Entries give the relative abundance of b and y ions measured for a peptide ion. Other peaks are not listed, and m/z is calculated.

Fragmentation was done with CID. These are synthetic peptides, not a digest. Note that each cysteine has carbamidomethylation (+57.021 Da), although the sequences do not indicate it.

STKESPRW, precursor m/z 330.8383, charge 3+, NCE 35
159.095   40 b(3)++
189.087   120 b(2)+
205.097   110 y(1)+
223.616   40 b(4)++
229.629   350 y(3)++
267.132   330 b(5)++
273.145   70 y(4)++
315.658   90 b(6)++
317.182   40 b(3)+
361.198   140 y(2)+
393.709   400 b(7)++
401.714   440 y(6)++
446.225   60 b(4)+
452.238   549 y(7)++
458.251   999 y(3)+
533.257   100 b(5)+
545.283   60 y(4)+
674.326   20 y(5)+

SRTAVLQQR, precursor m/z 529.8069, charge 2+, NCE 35
175.119   999 y(1)+
244.140   270 b(2)+
258.150   40 b(5)++
272.664   80 y(4)++
303.178   230 y(2)+
314.692   70 b(6)++
322.198   170 y(5)++
345.188   260 b(3)+
408.240   210 y(7)++
416.225   380 b(4)+
431.236   330 y(3)+
442.751   180 b(8)++
486.291   729 y(8)++
515.294   989 b(5)+
544.320   569 y(4)+
628.378   430 b(6)+
643.389   320 y(5)+
714.426   320 y(6)+
756.436   390 b(7)+
815.473   599 y(7)+
884.495   470 b(8)+

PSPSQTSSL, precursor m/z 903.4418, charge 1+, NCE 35
497.235   50 b(5)+
535.272   40 y(5)+
598.283   80 b(6)+
685.315   90 b(7)+
719.357   999 y(7)+
772.347   90 b(8)+
806.389   40 y(8)+

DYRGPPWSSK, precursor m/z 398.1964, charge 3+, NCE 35
147.113   50 y(1)+
218.103   20 b(3)++
234.145   40 y(2)+
246.614   40 b(4)++
279.098   30 b(2)+
295.140   969 b(5)++
302.658   170 y(5)++
321.177   380 y(3)+
343.666   500 b(6)++
351.184   100 y(6)++
379.695   999 y(7)++
435.199   40 b(3)+
436.706   210 b(7)++
457.746   589 y(8)++
480.222   50 b(8)++
492.220   400 b(4)+
507.256   390 y(4)+
523.738   120 b(9)++
539.277   130 y(9)++
589.273   70 b(5)+
604.309   909 y(5)+

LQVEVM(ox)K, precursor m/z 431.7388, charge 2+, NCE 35
242.150   450 b(2)+
294.148   20 y(2)+
341.218   70 b(3)+
375.197   60 y(6)++
393.217   40 y(3)+
470.261   20 b(4)+
522.259   170 y(4)+
621.328   999 y(5)+
716.365   20 b(6)+
749.386   40 y(6)+

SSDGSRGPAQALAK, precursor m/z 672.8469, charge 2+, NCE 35
218.150   70 y(2)+
331.234   50 y(3)+
402.271   80 y(4)+
456.275   10 y(9)++
472.215   50 b(10)++
499.791   20 y(10)++
507.734   190 b(11)++
528.301   999 y(11)++
530.330   40 y(5)+
564.276   90 b(12)++
585.815   100 y(12)++
590.253   100 b(6)+
599.794   60 b(13)++
601.367   10 y(6)+
629.331   20 y(13)++
647.274   30 b(7)+
698.420   40 y(7)+
755.441   120 y(8)+
815.364   70 b(9)+
911.542   10 y(9)+
943.423   130 b(10)+
1014.460   210 b(11)+
1127.544   310 b(12)+
1170.623   30 y(12)+
1198.581   290 b(13)+

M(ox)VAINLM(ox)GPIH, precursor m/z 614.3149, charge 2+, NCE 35
247.111   300 b(2)+
269.161   11 y(2)+
285.639   11 y(5)++
318.148   411 b(3)+
366.214   67 y(3)+
399.202   22 y(7)++
423.235   333 y(4)+
431.232   178 b(4)+
455.744   44 y(8)++
491.263   67 y(9)++
540.797   644 y(10)++
545.275   111 b(5)+
570.270   488 y(5)+
658.359   144 b(6)+
683.354   289 y(6)+
797.397   999 y(7)+
805.395   144 b(7)+
862.416   67 b(8)+
910.482   611 y(8)+
981.519   843 y(9)+
1072.553   78 b(10)+
1080.587   67 y(10)+

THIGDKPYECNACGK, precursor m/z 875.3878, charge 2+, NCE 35
352.198   170 b(3)+
364.165   90 y(3)+
435.202   50 y(4)+
456.732   20 b(8)++
521.254   20 b(9)++
524.246   300 b(5)+
549.245   30 y(5)+
652.341   230 b(6)+
693.809   40 b(12)++
699.792   50 y(12)++
709.276   200 y(6)+
749.394   20 b(7)+
756.334   360 y(13)++
773.824   50 b(13)++
802.335   120 b(14)++
824.864   90 y(14)++
838.318   70 y(7)+
912.457   50 b(8)+
1001.382   20 y(8)+
1041.500   120 b(9)+
1098.434   999 y(9)+
1201.531   40 b(10)+
1226.529   410 y(10)+
1315.574   40 b(11)+
1341.556   40 y(11)+
1386.611   90 b(12)+
1398.578   350 y(12)+
1511.662   150 y(13)+
1546.641   50 b(13)+

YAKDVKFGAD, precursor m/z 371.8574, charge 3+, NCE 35
134.045   440 y(1)+
205.082   50 y(2)+
235.108   240 b(2)+
239.618   30 b(4)++
262.103   10 y(3)+
269.137   10 y(5)++
289.153   30 b(5)++
318.671   170 y(6)++
353.200   509 b(6)++
363.203   220 b(3)+
409.172   250 y(4)+
426.734   40 b(7)++
440.232   220 y(8)++
455.245   90 b(8)++
475.751   410 y(9)++
478.230   90 b(4)+
490.764   999 b(9)++
537.267   180 y(5)+
577.298   350 b(5)+
636.335   10 y(6)+
705.393   10 b(6)+
751.362   10 y(7)+
852.461   10 b(7)+